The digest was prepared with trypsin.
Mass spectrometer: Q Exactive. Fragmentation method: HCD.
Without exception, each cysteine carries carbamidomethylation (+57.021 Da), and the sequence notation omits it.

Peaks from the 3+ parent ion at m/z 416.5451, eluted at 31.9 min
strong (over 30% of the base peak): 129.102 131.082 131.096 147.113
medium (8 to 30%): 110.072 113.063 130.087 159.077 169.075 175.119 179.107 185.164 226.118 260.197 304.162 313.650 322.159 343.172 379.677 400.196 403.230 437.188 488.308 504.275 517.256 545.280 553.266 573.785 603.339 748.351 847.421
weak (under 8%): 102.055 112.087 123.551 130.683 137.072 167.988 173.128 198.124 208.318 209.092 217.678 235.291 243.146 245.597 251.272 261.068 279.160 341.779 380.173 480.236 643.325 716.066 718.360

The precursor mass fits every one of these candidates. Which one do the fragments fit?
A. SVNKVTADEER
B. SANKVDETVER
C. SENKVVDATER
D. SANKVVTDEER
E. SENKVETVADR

B fits best. Matched b and y ions per candidate: 2 for A, 8 for B, 2 for C, 6 for D and 1 for E.

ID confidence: almost certain
Annotation:
131.082 a2
175.119 y1
403.230 y3
504.275 y4
748.351 y6
159.077 b2
304.162 y2
847.421 y7
545.280 y9^2
112.087 imm R-NH3
102.055 imm E